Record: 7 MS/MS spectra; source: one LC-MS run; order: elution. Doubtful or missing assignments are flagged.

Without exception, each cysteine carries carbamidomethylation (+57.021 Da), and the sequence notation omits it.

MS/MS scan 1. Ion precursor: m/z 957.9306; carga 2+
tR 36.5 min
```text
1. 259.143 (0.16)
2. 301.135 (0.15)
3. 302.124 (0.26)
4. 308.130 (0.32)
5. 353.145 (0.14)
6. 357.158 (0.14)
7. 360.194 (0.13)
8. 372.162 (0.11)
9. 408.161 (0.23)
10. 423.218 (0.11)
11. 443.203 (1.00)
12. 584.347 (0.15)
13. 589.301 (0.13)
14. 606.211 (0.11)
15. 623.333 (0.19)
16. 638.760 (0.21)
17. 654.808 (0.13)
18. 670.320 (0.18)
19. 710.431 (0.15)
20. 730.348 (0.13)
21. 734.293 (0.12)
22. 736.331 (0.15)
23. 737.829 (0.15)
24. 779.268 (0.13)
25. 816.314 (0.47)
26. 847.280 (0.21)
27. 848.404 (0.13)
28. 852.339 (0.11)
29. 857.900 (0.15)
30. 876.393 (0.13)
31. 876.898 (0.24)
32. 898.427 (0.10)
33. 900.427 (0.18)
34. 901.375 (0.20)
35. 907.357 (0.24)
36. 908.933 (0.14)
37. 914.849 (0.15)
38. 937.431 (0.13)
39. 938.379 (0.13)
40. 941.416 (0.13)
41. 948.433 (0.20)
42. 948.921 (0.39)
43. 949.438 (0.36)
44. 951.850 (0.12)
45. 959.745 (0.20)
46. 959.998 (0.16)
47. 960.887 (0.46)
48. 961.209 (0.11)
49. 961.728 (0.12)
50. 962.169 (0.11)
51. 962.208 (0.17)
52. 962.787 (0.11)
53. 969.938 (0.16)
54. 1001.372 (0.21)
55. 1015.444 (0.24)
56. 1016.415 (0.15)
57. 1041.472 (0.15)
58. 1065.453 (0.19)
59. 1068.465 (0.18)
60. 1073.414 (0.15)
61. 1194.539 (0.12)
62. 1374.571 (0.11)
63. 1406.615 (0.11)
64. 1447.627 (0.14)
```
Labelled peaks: 301.135 -> b2; 372.162 -> b3; 423.218 -> y3; 443.203 -> b4; 623.333 -> y5; 737.829 -> b13-H2O^2+; 876.393 -> y15^2+; 876.898 -> y15^2+ isotope; 900.427 -> y7; 948.921 -> precursor-H2O^2+; 949.438 -> precursor-NH3^2+; 1015.444 -> b9
Peptide matches:
1) YHAAPCN[+0.9840]SIYNISFEK - 0.20
2) YHAAPCNSIYNISFEK isolated at M+1 - 0.10
3) YHAAPCNSIYN[+0.9840]ISFEK - 0.05
4) anything else - 0.65

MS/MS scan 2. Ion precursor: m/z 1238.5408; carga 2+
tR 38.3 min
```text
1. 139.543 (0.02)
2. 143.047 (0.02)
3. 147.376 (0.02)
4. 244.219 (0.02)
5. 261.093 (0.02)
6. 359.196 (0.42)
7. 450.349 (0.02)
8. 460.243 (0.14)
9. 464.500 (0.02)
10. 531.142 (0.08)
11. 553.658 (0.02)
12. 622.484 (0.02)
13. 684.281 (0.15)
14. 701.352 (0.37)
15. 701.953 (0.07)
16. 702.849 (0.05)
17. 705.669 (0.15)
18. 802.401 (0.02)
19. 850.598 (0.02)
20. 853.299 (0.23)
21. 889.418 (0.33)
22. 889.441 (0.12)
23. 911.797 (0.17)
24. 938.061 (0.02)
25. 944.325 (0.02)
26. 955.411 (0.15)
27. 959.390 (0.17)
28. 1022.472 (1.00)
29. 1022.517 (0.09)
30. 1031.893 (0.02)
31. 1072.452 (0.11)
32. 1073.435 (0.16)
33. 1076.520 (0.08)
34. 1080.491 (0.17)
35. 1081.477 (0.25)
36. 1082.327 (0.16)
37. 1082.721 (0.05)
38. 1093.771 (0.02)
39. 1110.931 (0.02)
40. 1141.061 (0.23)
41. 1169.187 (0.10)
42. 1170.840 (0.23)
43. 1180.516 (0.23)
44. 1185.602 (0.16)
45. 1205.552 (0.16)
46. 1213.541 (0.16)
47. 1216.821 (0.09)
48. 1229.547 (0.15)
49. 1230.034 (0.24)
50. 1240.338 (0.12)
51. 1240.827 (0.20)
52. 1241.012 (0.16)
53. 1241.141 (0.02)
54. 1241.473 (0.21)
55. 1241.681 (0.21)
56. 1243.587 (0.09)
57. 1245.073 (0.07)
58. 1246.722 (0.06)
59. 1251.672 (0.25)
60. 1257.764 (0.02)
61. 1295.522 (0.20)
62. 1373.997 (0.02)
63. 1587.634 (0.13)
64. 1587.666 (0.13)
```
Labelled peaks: 359.196 -> y3; 460.243 -> y4; 684.281 -> b7; 701.352 -> y7; 702.849 -> y13^2+; 802.401 -> y8; 889.441 -> y9; 1022.472 -> y20^2+; 1072.452 -> b11; 1229.547 -> precursor-H2O^2+; 1230.034 -> precursor-NH3^2+; 1587.666 -> b15
Peptide matches:
1) STEDPPGSEATLSQ[+0.9840]WSTPGSTPSR - 0.40
2) anything else - 0.60

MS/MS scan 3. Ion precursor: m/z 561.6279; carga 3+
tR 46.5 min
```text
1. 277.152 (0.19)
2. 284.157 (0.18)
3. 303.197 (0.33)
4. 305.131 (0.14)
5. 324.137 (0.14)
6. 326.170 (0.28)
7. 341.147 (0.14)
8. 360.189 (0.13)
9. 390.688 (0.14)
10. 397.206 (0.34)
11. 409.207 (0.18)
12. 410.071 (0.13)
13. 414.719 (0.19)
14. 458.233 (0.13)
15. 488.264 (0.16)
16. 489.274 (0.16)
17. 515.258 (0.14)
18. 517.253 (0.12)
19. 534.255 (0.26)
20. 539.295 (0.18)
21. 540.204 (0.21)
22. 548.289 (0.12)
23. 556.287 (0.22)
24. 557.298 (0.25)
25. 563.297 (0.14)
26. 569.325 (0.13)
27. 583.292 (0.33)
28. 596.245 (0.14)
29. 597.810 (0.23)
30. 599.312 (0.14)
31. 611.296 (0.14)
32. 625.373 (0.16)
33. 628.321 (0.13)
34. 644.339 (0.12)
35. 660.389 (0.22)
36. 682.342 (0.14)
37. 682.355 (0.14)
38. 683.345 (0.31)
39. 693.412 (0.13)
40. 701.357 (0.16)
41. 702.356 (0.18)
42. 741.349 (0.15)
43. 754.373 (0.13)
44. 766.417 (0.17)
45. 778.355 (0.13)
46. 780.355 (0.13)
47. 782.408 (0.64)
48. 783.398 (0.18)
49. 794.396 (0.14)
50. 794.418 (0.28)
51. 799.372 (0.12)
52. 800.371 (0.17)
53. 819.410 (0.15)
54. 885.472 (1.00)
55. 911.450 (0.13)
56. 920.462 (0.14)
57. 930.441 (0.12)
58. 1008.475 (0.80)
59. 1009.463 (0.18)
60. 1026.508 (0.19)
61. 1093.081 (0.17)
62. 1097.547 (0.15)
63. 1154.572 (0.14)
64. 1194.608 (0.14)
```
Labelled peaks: none made
Peptide matches: unknown

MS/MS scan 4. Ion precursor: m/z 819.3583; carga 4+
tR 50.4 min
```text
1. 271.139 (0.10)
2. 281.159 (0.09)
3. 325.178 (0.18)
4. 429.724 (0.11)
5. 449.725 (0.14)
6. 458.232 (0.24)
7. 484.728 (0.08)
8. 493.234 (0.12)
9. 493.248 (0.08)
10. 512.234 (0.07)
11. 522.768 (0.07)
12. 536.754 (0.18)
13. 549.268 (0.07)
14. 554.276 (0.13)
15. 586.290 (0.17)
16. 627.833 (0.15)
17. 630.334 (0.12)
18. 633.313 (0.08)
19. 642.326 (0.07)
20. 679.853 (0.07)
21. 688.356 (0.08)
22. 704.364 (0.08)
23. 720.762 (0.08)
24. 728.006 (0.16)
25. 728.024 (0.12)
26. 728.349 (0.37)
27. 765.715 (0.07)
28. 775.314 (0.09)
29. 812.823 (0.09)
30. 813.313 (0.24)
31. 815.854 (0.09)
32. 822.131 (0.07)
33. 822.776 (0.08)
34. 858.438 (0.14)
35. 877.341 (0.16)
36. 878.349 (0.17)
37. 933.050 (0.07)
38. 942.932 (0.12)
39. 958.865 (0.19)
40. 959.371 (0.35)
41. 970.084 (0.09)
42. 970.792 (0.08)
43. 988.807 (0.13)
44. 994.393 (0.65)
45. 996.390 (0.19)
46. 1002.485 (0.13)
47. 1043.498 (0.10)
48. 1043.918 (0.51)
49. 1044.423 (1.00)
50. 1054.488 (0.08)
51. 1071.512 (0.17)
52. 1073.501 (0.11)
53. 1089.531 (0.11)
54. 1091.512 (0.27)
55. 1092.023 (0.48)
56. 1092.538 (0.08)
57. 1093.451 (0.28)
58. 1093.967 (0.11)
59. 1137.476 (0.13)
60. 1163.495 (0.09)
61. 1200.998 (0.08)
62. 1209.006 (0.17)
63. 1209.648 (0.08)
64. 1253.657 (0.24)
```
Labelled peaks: 429.724 -> b8^2+; 449.725 -> b9-NH3^2+; 458.232 -> b9^2+; 493.234 -> b10-NH3^2+; 536.754 -> b11-NH3^2+; 586.290 -> b12-NH3^2+; 630.334 -> b6; 679.853 -> b14^2+; 775.314 -> y11-H2O^2+; 812.823 -> y12^2+; 858.438 -> b8; 877.341 -> y13^2+; 958.865 -> y14^2+; 959.371 -> y14^2+ isotope; 994.393 -> y15^2+; 1002.485 -> b10; 1043.918 -> y16^2+; 1044.423 -> y16^2+ isotope; 1071.512 -> b11-H2O; 1089.531 -> b11; 1093.451 -> y17^2+; 1209.006 -> y20^2+
Peptide matches:
1) NPITGFGK[+43.0058]GSSVVAYEGQSWHDYCFHCK - 0.35
2) anything else - 0.65

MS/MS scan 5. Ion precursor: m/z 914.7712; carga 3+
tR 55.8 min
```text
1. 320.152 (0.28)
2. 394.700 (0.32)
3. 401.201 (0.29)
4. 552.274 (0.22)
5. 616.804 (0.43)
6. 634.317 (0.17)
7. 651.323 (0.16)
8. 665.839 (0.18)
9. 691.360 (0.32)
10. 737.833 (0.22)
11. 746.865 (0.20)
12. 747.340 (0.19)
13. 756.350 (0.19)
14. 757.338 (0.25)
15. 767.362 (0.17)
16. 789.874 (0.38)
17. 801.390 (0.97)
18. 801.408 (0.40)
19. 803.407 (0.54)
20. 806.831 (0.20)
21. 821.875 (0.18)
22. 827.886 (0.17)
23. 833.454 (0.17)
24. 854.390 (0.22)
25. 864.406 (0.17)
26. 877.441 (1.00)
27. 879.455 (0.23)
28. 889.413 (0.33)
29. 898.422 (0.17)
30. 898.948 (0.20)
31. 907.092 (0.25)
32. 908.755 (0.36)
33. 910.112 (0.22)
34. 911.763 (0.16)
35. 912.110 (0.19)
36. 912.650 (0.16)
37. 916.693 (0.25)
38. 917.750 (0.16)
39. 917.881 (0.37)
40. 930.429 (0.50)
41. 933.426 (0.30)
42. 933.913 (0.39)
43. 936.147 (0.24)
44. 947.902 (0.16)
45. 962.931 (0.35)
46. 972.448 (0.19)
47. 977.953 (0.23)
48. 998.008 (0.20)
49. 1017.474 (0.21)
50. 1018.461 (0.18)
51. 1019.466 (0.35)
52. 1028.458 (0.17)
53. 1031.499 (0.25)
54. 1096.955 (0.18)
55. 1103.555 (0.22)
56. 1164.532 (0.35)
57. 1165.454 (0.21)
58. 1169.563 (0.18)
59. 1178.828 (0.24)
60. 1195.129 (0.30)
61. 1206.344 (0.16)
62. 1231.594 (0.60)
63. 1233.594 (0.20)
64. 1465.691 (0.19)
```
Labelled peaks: 401.201 -> y7^2+; 737.833 -> b13-NH3^2+; 747.340 -> b7-NH3; 756.350 -> y13^2+; 789.874 -> b14^2+; 801.408 -> y7; 854.390 -> b15-H2O^2+; 877.441 -> b8; 898.422 -> b16-NH3^2+; 908.755 -> precursor-H2O^3+; 930.429 -> y8; 933.426 -> y16^2+; 962.931 -> b17-NH3^2+; 1017.474 -> y9; 1103.555 -> y19^2+; 1164.532 -> y10; 1231.594 -> b11
Peptide matches:
1) NHN[+0.9840]GLLNLPQEPYSFSEPAQQAMR - 0.45
2) N[+0.9840]HNGLLNLPQEPYSFSEPAQQAMR - 0.20
3) NHNGLLN[+0.9840]LPQEPYSFSEPAQQAMR - 0.05
4) anything else - 0.30

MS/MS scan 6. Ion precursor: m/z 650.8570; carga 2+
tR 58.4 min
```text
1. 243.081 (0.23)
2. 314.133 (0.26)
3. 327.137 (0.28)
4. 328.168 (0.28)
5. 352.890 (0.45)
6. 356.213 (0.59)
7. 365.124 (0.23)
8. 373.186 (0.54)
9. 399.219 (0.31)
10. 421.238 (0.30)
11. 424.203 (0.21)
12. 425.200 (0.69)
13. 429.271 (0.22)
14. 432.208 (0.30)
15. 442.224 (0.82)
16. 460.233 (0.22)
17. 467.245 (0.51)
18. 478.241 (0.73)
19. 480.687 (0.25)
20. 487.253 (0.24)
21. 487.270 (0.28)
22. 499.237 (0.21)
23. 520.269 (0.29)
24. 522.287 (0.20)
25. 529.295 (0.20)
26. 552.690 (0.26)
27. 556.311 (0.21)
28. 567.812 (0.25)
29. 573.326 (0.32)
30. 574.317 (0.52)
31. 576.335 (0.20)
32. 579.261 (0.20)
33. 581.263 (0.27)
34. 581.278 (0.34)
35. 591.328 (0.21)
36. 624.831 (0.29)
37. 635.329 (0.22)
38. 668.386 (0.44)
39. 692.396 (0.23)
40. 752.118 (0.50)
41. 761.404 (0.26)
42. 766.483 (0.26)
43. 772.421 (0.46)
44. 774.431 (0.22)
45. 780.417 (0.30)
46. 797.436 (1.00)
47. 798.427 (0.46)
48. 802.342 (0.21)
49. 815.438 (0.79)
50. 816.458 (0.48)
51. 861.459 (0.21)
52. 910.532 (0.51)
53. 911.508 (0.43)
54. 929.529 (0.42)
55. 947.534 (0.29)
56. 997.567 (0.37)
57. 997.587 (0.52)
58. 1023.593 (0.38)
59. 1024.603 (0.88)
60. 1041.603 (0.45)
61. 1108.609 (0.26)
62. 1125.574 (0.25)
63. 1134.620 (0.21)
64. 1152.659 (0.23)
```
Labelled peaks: 243.081 -> b2-NH3; 373.186 -> b3; 399.219 -> y7-H2O^2+; 429.271 -> internal IITT; 460.233 -> y4-H2O; 573.326 -> y5-H2O; 574.317 -> y5-NH3; 576.335 -> y10-H2O^2+; 591.328 -> y5; 797.436 -> y7-H2O; 798.427 -> y7-NH3; 815.438 -> y7; 910.532 -> y8-H2O; 911.508 -> y8-NH3; 1023.593 -> y9-H2O; 1024.603 -> y9-NH3; 1041.603 -> y9; 1152.659 -> y10-NH3
Peptide matches:
1) MQLLE[-18.0106]IITTEK - 0.60
2) MQLLEIIT[-18.0106]TEK - 0.10
3) MQLLEIITT[-18.0106]EK - 0.10
4) MQLLEIITTE[-18.0106]K - 0.05
5) anything else - 0.15

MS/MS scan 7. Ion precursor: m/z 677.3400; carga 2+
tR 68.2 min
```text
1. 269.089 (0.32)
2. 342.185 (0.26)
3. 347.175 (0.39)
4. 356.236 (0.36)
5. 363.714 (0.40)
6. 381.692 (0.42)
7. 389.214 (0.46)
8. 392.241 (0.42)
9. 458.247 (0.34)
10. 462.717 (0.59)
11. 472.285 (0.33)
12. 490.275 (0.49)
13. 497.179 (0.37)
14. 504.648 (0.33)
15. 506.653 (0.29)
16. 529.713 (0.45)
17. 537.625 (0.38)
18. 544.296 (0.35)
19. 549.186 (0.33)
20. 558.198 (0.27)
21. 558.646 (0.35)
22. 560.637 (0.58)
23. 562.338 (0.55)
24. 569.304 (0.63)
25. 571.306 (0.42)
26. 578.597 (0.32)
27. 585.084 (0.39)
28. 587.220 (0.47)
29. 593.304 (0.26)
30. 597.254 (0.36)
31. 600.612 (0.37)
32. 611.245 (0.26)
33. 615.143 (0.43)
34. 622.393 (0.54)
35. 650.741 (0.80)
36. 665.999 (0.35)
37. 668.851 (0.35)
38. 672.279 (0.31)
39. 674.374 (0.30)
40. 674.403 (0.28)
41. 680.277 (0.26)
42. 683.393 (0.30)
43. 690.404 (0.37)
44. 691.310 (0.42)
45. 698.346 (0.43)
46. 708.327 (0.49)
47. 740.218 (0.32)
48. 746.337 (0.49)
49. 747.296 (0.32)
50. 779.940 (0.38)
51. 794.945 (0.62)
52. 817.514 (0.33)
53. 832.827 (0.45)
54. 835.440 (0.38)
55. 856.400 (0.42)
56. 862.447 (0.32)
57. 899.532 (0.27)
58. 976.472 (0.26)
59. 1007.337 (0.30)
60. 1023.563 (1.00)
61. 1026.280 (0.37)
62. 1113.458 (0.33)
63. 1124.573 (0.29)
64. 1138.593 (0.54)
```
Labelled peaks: 569.304 -> y4; 1023.563 -> y8; 1138.593 -> y9
Peptide matches:
1) NTDPMLLQFFK - 0.60
2) anything else - 0.40

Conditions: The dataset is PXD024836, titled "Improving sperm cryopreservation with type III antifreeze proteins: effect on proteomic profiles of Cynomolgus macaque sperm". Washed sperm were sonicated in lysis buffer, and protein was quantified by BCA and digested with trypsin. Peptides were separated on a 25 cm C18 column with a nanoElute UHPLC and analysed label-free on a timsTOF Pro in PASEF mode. Experimental condition: organism: Macaca fascicularis; material: sperm. The proteins had been digested by trypsin. Which instrument? timsTOF Pro.